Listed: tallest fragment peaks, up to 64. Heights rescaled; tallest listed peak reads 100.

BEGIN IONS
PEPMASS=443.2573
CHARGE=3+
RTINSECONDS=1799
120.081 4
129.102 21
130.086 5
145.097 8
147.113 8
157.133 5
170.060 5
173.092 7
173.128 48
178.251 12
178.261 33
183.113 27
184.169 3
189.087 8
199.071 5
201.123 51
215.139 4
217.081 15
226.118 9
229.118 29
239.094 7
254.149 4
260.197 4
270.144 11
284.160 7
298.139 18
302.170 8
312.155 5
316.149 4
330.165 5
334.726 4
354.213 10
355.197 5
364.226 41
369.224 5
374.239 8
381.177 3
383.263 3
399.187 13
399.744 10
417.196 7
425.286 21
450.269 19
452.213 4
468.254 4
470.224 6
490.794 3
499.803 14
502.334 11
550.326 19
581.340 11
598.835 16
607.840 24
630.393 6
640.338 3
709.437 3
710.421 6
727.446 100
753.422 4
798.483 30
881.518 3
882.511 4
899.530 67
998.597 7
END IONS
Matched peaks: y(1)-H2O at 129.102, y(1)-NH3 at 130.086, int(TA-CO) at 145.097, y(1) at 147.113, int(TA) at 173.092, int(DT-CO) at 189.087, int(DT-H2O) at 199.071, a(2) at 201.123, int(DT) at 217.081, int(PQ) at 226.118, b(2) at 229.118, y(2) at 260.197, int(TAP) at 270.144, int(DTV-H2O) at 298.139, a(3) at 302.170, b(3)-H2O at 312.155, int(DTV) at 316.149, b(3) at 330.165, int(PQK) at 354.213, y(6)²⁺ at 364.226, y(3) at 374.239, y(7)²⁺ at 399.744, int(DTVT) at 417.196, y(8)²⁺ at 450.269, int(PQKN) at 468.254, y(9)-H2O²⁺ at 490.794, y(9)²⁺ at 499.803, y(4) at 502.334, y(10)²⁺ at 550.326, int(PQKNL) at 581.340, y(11)-H2O²⁺ at 598.835, y(11)²⁺ at 607.840, y(5) at 630.393, y(6)-NH3 at 710.421, y(6) at 727.446, y(7) at 798.483, y(8)-H2O at 881.518, y(8)-NH3 at 882.511, y(8) at 899.530, y(9) at 998.597
Proposed sequence: LDTVTAPQKNLK - 99%
Modifications: none | Molecular formula: C58H102N16O19 | Monoisotopic mass: 1326.7507 Da | Error: -0.5 ppm | Matched intensity: 73% | Bond coverage: 11 of 11 | Taxon: Homo sapiens | Measured neutral mass: 1326.750 Da

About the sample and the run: The sample was taken from Homo sapiens. Sample details: material: brain tumor tissue; clinical group: medulloblastoma; extract: HLA class II immunoprecipitation (Tü39 and L243). No digest: the peptides were measured without adding a protease. Data were collected with HCD fragmentation on Orbitrap Fusion Lumos.